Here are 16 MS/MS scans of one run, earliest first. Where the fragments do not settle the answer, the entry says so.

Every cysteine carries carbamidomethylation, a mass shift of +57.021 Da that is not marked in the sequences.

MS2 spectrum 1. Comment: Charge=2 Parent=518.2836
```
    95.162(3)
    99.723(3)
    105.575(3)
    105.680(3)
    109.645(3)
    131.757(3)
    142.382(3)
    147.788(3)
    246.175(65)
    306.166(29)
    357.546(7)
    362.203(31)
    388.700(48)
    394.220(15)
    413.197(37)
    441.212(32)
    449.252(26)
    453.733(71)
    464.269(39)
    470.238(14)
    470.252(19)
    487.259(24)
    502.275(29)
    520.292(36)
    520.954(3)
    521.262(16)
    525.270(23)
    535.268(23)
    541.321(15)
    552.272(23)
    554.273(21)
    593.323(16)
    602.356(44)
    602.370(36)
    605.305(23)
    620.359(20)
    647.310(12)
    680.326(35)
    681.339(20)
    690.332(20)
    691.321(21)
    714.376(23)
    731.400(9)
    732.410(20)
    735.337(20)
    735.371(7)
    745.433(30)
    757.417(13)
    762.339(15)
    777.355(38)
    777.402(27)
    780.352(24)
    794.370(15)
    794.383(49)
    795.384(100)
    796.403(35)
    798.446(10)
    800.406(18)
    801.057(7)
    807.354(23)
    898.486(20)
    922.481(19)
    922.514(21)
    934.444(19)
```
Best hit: no reliable match
Neutral mass: 1034.553 Da

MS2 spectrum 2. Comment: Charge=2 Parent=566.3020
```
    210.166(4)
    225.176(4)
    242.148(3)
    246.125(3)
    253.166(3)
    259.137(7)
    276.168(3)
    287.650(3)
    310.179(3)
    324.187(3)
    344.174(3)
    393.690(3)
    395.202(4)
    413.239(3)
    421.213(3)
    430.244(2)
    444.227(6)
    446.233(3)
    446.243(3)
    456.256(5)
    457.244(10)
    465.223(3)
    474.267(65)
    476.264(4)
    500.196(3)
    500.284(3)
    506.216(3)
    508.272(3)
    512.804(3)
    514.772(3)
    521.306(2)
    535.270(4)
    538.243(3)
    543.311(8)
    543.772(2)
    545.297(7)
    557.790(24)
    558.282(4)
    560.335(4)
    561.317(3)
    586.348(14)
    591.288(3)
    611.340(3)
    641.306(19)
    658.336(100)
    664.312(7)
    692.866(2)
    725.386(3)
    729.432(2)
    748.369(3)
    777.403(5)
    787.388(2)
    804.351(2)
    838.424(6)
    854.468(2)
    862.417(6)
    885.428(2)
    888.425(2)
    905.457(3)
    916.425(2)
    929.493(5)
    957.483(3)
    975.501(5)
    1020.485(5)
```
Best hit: RICLDPTTR, probability 95%
Mods: only the fixed ones; Neutral mass: 1130.589 Da
Fragment annotation: b5 (658.34), y4 (474.27), precursor-NH3++ (557.79), b5-NH3 (641.31), y4-NH3 (457.24), b4 (543.31), y2-NH3 (259.14), y7 (862.42), b7-H2O (838.42), y4-H2O (456.26), a8 (929.49), y8 (975.50), y2 (276.17), b8 (957.48), b2-NH3 (253.17)

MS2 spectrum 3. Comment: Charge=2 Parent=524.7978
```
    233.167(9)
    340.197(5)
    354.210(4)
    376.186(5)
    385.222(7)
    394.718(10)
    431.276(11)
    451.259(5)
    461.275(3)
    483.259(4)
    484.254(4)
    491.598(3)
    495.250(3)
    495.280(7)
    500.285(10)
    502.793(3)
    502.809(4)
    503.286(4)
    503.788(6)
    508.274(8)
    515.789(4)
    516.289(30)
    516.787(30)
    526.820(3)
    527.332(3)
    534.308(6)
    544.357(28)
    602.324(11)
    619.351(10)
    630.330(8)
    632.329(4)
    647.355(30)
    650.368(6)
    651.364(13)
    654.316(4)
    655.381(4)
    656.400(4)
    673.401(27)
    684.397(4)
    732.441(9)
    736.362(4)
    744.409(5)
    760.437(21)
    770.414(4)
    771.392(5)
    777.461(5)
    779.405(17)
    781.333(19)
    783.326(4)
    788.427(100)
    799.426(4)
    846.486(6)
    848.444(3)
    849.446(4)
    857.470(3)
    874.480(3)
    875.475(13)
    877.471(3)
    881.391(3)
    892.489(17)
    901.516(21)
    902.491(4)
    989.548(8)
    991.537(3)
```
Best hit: FLDEIQKR, probability 95%
Mods: none; Neutral mass: 1047.581 Da
Fragment annotation: y6 (788.43), precursor-NH3++ iso1 (516.79), precursor-NH3++ (516.29), y4 (544.36), y5 (673.40), y7 (901.52), y3 (431.28), y6++ (394.72), a2 (233.17), y7++ (451.26), b3 (376.19), y6-NH3 (771.39), y6-H2O (770.41), precursor-H2O++ (515.79), y5-H2O (655.38), b7 (874.48), y4-NH3 (527.33)

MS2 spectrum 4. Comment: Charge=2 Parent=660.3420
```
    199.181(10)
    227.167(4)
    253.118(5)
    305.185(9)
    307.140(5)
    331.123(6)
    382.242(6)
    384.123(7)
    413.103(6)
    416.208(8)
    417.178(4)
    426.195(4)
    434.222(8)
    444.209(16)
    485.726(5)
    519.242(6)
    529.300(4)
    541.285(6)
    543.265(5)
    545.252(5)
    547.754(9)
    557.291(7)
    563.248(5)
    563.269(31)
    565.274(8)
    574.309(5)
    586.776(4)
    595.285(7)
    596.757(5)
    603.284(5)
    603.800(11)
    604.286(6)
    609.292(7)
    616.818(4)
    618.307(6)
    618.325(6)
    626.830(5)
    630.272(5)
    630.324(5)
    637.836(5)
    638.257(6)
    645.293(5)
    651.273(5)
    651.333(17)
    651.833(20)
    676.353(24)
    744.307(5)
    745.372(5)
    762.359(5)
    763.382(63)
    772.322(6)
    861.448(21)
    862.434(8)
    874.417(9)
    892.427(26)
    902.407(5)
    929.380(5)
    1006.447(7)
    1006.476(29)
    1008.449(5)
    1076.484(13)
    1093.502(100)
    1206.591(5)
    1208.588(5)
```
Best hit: unidentified
Neutral mass: 1318.669 Da

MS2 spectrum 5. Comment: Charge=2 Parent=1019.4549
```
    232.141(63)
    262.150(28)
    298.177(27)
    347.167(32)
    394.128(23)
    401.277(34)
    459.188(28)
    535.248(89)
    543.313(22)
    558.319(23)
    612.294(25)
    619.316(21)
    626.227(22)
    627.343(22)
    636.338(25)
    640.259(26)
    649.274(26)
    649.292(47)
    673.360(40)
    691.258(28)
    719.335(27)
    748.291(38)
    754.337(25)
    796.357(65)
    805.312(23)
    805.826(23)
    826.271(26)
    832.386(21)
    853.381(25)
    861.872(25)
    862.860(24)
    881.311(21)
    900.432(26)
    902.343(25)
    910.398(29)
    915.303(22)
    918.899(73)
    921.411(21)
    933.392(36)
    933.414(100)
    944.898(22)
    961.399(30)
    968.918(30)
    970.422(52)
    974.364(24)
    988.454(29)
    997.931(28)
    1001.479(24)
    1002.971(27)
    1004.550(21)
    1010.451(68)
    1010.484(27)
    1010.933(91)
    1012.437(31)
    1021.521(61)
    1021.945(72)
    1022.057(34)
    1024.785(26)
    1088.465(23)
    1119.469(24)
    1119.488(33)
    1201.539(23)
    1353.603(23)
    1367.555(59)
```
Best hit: unidentified
Neutral mass: 2036.895 Da

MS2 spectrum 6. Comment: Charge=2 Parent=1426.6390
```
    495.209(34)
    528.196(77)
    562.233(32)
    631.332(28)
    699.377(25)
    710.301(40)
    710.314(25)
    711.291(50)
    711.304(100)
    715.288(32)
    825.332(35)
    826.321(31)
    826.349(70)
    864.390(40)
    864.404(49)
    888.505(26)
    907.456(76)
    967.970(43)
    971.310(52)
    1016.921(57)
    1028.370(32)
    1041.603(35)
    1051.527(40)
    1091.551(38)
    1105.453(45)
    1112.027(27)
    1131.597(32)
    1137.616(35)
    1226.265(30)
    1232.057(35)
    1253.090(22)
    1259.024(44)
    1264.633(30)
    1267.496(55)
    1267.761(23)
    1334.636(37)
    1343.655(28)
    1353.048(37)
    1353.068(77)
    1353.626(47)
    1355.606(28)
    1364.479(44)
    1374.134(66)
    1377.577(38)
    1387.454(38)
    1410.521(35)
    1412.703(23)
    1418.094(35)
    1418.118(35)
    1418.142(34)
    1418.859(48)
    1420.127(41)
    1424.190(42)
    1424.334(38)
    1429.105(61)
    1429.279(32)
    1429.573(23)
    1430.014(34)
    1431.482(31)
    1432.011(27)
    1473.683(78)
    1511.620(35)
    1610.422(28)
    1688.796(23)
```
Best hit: no confident match
Neutral mass: 2851.263 Da

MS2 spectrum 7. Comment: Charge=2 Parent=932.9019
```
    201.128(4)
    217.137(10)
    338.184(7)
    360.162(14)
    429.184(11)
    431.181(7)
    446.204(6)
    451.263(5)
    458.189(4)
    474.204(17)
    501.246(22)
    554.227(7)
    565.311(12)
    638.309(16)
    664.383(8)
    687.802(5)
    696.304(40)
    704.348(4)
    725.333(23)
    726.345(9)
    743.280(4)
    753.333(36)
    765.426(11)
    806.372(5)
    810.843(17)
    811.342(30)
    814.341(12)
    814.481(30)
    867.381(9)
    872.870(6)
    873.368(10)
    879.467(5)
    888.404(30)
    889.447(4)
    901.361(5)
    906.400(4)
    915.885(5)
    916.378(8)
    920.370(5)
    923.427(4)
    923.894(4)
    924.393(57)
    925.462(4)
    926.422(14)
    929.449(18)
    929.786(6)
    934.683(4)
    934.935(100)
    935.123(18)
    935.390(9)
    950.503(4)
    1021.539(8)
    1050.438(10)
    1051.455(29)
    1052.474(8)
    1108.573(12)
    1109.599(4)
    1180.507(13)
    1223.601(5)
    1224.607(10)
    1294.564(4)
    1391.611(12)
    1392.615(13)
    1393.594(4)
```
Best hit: unassigned
Neutral mass: 1863.789 Da

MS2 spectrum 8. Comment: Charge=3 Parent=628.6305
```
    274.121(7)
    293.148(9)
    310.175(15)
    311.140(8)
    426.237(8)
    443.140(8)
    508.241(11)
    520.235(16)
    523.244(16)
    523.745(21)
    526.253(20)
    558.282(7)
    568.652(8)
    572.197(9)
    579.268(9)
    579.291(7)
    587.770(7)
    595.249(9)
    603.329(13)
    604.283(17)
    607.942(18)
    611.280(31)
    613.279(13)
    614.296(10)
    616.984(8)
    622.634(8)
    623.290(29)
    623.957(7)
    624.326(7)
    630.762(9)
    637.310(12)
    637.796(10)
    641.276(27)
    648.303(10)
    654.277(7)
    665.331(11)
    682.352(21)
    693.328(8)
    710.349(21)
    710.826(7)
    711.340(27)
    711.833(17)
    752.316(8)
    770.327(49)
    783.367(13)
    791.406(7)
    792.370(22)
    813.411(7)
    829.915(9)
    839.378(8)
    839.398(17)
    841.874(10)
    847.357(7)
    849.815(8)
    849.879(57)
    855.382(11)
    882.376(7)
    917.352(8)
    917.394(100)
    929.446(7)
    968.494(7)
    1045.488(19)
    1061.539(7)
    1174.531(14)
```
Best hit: no peptide assigned
Neutral mass: 1882.870 Da

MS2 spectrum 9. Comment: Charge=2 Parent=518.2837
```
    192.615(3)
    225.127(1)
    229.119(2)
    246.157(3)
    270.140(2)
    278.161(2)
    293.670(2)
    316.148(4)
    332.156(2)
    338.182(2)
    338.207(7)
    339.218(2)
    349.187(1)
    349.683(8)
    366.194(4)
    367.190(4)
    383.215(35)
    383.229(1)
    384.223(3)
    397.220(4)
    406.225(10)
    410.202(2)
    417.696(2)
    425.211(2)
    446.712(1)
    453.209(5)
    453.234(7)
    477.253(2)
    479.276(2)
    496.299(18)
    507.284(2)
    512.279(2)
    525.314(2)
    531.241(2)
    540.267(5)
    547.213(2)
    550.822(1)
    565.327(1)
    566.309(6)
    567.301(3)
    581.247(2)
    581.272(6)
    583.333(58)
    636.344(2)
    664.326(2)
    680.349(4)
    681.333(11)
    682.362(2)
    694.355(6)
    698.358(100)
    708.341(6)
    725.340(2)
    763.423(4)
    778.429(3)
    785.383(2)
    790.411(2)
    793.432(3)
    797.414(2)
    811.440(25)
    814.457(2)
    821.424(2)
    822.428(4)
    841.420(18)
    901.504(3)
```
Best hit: (pyro)-QIIDSLAHR, probability 60%
Neutral mass: 1034.553 Da
Fragment annotation: y6 (698.36), y5 (583.33), y3 (383.22), y7 (811.44), y4 (496.30), y6-NH3 (681.33), y7++ (406.23), y6++ (349.68), b4 (453.23), b3 (338.21), y5-NH3 (566.31), b5 (540.27), IDS internal (316.15), y7-H2O++ (397.22), y6-H2O (680.35), y7-H2O (793.43), y4-NH3 (479.28), ID internal (229.12)

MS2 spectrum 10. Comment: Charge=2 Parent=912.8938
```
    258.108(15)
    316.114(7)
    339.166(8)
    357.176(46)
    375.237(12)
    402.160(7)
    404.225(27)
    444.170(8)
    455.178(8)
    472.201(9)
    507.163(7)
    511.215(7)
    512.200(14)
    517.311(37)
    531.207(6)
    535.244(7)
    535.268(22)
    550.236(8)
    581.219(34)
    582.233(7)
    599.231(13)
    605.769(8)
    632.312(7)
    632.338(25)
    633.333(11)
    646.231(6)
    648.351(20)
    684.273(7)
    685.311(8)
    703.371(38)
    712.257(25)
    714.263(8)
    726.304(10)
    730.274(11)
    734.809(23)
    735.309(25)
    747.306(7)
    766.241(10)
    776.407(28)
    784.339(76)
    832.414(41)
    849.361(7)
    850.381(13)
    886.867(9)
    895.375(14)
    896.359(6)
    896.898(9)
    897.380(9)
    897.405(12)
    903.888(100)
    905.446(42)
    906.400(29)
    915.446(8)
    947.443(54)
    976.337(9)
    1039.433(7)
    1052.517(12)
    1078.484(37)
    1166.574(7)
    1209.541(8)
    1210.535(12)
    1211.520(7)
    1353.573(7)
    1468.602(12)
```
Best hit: no reliable match
Neutral mass: 1823.773 Da

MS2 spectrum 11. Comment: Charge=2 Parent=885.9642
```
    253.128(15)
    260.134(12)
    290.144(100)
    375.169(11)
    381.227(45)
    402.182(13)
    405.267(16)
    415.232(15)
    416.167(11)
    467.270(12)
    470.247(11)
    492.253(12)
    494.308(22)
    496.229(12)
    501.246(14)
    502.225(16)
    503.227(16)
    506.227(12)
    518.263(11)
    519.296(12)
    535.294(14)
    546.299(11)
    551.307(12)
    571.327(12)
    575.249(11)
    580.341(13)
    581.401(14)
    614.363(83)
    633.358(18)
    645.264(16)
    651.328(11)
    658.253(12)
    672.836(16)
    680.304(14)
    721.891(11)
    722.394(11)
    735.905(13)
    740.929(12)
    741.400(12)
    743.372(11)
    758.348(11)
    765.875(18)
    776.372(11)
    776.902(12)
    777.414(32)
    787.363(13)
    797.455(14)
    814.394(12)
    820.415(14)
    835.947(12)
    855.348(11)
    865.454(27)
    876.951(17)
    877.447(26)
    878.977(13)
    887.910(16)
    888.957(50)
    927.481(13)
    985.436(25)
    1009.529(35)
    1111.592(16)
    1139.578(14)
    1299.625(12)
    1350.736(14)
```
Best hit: TWAVVLVSQREPDDR, probability 20% / FNGTVIEGNMNVIPHK at M+1, probability 15%
Neutral mass: 1769.914 Da
Fragment annotation (best match): y2 (290.14), precursor-NH3++ (877.45), y8-NH3 (985.44), precursor-H2O++ (876.95), y4 (502.23), y6 (787.36), b13++ (741.40), a2 (260.13)

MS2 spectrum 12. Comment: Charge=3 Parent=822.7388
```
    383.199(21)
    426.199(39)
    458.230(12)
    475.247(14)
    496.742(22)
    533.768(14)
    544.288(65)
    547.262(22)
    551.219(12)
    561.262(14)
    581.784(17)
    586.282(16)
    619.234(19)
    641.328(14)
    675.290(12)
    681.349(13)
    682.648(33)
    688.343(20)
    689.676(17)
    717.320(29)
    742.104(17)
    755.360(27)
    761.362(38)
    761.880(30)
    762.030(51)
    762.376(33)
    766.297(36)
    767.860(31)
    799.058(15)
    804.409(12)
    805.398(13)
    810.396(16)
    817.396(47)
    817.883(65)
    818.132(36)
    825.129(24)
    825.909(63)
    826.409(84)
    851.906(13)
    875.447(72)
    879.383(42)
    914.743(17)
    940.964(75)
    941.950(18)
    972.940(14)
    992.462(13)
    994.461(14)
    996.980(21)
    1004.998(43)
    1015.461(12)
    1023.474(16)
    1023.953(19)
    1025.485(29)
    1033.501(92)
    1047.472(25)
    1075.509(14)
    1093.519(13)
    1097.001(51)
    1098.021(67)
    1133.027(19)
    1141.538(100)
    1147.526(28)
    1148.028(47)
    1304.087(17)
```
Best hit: SLTEGQTVQFTIQQTDKGEEAR, probability 90%
Mods: none; Neutral mass: 2465.195 Da
Fragment annotation: y9 (1033.50), y14++ iso1 (826.41), y15++ (875.45), y14++ (825.91), y14-NH3++ (817.40), y13++ iso1 (762.38), y13++ (761.88), y12++ (688.34), y5 (561.26)

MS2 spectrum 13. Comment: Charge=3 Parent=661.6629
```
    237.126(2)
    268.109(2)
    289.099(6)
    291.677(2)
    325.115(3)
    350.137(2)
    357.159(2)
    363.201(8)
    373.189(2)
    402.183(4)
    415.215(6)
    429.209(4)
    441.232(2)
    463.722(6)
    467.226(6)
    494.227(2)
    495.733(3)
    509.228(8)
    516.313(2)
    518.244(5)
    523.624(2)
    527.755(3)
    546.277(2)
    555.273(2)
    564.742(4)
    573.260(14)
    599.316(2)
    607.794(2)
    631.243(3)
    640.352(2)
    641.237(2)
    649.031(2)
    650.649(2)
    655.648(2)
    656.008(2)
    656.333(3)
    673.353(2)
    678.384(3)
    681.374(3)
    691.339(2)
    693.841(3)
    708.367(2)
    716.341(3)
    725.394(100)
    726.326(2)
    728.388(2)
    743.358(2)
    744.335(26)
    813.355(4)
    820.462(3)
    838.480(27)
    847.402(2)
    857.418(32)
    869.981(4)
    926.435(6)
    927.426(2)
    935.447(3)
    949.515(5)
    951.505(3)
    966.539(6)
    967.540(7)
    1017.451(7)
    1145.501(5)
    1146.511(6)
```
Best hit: no peptide assigned
Neutral mass: 1981.967 Da

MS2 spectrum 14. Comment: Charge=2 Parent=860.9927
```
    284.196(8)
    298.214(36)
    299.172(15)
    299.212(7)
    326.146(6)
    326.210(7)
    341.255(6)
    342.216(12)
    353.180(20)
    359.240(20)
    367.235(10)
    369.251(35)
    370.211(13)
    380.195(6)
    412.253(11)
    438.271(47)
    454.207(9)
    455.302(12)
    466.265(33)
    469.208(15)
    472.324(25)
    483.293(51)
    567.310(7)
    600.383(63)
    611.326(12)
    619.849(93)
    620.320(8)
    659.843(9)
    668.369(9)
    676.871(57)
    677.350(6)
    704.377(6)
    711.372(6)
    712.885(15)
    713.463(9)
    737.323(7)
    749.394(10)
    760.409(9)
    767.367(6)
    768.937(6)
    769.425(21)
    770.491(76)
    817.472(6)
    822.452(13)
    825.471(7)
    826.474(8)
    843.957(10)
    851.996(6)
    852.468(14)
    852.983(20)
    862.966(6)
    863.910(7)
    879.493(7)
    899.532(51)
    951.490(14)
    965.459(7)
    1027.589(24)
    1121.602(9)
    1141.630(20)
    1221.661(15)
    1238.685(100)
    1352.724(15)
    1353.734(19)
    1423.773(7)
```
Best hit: none found
Neutral mass: 1719.971 Da

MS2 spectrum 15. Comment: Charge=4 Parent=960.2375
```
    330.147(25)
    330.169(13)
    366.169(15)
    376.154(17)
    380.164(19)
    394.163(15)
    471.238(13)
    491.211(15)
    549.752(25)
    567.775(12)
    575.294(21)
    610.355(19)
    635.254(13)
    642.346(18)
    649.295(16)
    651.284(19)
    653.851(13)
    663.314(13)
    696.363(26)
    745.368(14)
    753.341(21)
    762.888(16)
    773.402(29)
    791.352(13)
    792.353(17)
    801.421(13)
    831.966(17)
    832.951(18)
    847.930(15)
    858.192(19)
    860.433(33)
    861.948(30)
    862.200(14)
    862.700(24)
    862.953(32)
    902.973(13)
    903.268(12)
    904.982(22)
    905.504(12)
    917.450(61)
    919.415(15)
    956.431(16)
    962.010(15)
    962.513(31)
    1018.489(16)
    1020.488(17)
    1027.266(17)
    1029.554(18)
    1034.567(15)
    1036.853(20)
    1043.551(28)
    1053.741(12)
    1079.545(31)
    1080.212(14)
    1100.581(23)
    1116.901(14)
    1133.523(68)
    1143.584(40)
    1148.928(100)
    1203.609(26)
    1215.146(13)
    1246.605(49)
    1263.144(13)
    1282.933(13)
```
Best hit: no confident match
Neutral mass: 3836.921 Da

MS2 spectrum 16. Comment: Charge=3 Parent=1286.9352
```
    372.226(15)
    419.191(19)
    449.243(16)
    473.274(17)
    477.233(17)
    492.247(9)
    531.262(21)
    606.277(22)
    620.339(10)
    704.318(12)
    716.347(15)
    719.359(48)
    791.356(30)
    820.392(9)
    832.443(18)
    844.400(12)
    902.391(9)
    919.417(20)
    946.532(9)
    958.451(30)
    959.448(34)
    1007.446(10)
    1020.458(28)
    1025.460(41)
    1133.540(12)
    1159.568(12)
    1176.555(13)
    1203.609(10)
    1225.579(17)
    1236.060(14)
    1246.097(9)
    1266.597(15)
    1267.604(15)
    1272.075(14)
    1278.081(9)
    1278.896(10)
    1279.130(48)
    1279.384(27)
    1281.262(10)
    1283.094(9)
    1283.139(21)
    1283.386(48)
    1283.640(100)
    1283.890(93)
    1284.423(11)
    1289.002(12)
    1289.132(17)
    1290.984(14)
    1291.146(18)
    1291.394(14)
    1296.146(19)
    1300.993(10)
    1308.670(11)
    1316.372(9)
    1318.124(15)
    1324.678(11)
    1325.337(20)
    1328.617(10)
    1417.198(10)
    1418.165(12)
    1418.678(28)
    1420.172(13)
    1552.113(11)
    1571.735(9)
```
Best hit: QIFLEMGFTEMPTNNYVENSFWNFDALFTPQK, probability 60%
Neutral mass: 3857.784 Da
Fragment annotation: y4 (473.27), y21++ (1266.60), y3 (372.23), y5 (620.34), precursor-NH3+++ (1281.26)
Probable second peptide in the scan: YAFATFDRDNNGTIDFTEFMLAIALTQSGDLDER, charge 3, m/z 1286.60; its peaks: y3 (419.19), y6 (704.32), y7 (791.36), y8 (919.42), y9 (1020.46), y10 (1133.54)

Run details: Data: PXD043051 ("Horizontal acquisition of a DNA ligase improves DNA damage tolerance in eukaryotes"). Material from Adineta vaga was analysed. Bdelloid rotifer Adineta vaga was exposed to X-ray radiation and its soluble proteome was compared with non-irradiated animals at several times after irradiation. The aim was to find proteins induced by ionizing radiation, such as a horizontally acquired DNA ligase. Proteins were cut into peptides with trypsin. Analysis was carried out on timsTOF Pro.